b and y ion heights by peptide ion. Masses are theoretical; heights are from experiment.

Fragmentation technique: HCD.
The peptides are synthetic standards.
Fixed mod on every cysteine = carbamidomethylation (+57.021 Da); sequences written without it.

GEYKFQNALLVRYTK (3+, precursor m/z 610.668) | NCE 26
147.113 34 y1
187.071 32 b2
248.160 6 y2
350.135 10 b3
390.242 24 y6^2
434.203 37 b7^2
446.784 21 y7^2
469.722 58 b8^2
478.230 6 b4
482.303 10 y8^2
526.264 14 b9^2
567.325 14 y4
603.354 17 y10^2
625.298 8 b5
666.393 62 y5
676.888 99 y11^2
710.391 7 b12^2
740.935 52 y12^2
753.357 10 b6
779.477 100 y6
822.467 73 y13^2
842.446 26 b14^2
867.400 19 b7
892.561 44 y7
938.437 31 b8
963.599 6 y8
1051.521 12 b9

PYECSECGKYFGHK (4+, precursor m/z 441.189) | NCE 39
142.589 1 y2^2
147.113 43 y1
261.123 100 b2
284.172 30 y2
341.193 39 y3
390.166 70 b3
390.214 2 y6^2
418.724 9 y7^2
488.262 33 y4
498.740 20 y8^2
550.197 13 b4
606.777 3 y10^2
637.229 3 b5
651.325 42 y5
779.420 6 y6
836.441 13 y7

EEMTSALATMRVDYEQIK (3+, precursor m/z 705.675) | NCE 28
147.113 12 y1
259.092 30 b2
260.197 10 y2
390.133 3 b3
641.827 16 y10^2
677.345 60 y11^2
680.361 12 y5
733.887 61 y12^2
769.406 70 y13^2
795.388 3 y6
812.922 100 y14^2
863.446 96 y15^2
928.966 55 y16^2
993.487 3 y17^2

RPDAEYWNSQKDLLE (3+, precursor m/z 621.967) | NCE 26
148.060 100 y1
254.161 5 b2
261.145 27 y2
285.138 1 b5^2
366.669 2 b6^2
369.188 4 b3
373.208 1 y6^2
374.229 1 y3
416.724 2 y7^2
440.225 2 b4
459.709 10 b7^2
473.746 1 y8^2
516.730 7 b8^2
560.246 5 b9^2
566.785 1 y9^2
569.268 20 b5
617.350 7 y5
624.276 1 b10^2
688.323 2 b11^2
732.331 42 b6
745.409 5 y6
745.837 53 b12^2
802.379 81 b13^2
832.441 11 y7
858.921 26 b14^2
918.410 17 b7
946.484 8 y8
1032.453 8 b8
1119.485 3 b9
1132.563 1 y9
1247.544 8 b10
1375.639 1 b11

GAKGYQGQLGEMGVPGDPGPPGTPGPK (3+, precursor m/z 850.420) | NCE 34
129.066 2 b2
147.113 1 y1
244.166 9 y2
257.161 2 b3
301.187 5 y3
314.182 4 b4
327.184 3 y7^2
375.711 44 y8^2
398.240 64 y4
404.222 2 y9^2
452.238 1 b9^2
452.748 31 y10^2
477.246 8 b5
480.749 1 b10^2
499.287 5 y5
510.261 4 y11^2
545.270 2 b11^2
556.309 6 y6
587.299 34 y13^2
605.304 9 b6
610.790 1 b12^2
639.301 2 b13^2
653.362 30 y7
662.326 8 b7
737.361 1 b15^2
750.414 47 y8
790.384 8 b8
807.436 24 y9
900.423 1 b19^2
903.468 5 b9
904.489 100 y10
944.467 1 y20^2
960.490 3 b10
1019.516 3 y11
1076.537 6 y12
1089.532 7 b11
1173.590 32 y13
1220.573 2 b12
1277.594 8 b13
1376.663 7 b14

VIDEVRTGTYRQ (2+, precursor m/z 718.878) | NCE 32
147.076 15 y1
213.160 16 b2
328.187 10 b3
457.229 14 b4
490.767 69 y8^2
555.289 100 y9^2
624.310 13 y5
645.844 37 b11^2
725.358 29 y6

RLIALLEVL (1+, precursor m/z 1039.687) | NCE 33
270.192 7 b2
383.277 8 b3
454.314 13 b4
567.398 16 b5
680.482 14 b6
809.524 100 b7
908.593 28 b8

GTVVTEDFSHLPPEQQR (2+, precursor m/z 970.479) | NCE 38
175.119 14 y1
258.145 5 b3
431.236 12 y3
657.331 15 y5
754.384 100 y6
867.468 17 y7
1004.527 4 y8
1091.559 6 y9
1238.628 5 y10
1353.655 3 y11

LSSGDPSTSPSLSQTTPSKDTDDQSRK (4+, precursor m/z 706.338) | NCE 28
147.113 1 y1
201.123 60 b2
250.124 3 y6^3
259.656 4 y4^2
288.155 2 b3
303.214 1 y2
317.169 7 y5^2
345.177 5 b4
374.683 1 y6^2
390.246 2 y3
425.207 8 y7^2
426.209 5 y11^3
459.892 4 y12^3
460.204 62 b5
482.720 2 y8^2
493.574 3 y13^3
518.305 11 y4
536.260 3 y14^3
546.768 2 y9^2
557.257 5 b6
565.271 15 y15^3
590.284 3 y10^2
602.966 4 y16^3
631.976 1 y17^3
633.331 6 y5
638.810 53 y11^2
644.289 6 b7
664.327 51 y18^3
689.334 23 y12^2
693.338 15 y19^3
727.021 2 y20^3
739.858 33 y13^2
745.336 7 b8
748.358 2 y6
756.031 3 y21^3
788.382 100 y22^3
803.887 13 y14^2
826.725 3 y23^3
832.368 11 b9
845.732 2 y24^3
847.403 36 y15^2
849.406 4 y7
874.742 7 y25^3
903.753 4 y26^3
903.945 5 y16^2
929.421 1 b10
947.461 9 y17^2
964.433 3 y8
987.469 7 b20^2
995.987 43 y18^2
1016.453 6 b11
1039.503 12 y19^2
1090.027 8 y20^2
1129.537 3 b12
1133.543 6 y21^2
1179.560 1 y10
1182.070 5 y22^2
1216.569 1 b13
1276.613 4 y11
1377.661 1 y12

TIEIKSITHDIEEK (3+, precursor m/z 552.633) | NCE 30
147.113 35 y1
215.139 56 b2
276.155 22 y2
344.182 17 b3
385.688 12 y6^2
405.198 6 y3
436.211 6 y7^2
512.295 4 b9^2
518.282 14 y4
536.269 9 y9^2
569.809 15 b10^2
600.317 45 y10^2
633.309 18 y5
656.859 30 y11^2
672.393 4 b6
690.872 11 b12^2
721.380 100 y12^2
755.393 7 b13^2
777.922 13 y13^2
871.416 22 y7
984.500 8 y8
1071.532 25 y9
1199.627 7 y10

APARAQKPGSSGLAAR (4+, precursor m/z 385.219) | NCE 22
159.100 2 y3^2
169.097 3 b2
175.119 4 y1
215.642 3 y4^2
246.156 7 y2
317.193 30 y3
408.222 4 y9^2
430.277 4 y4
433.581 1 y13^3
457.260 32 y14^3
487.299 4 y5
489.611 100 y15^3
554.797 23 b12^2
611.339 6 b13^2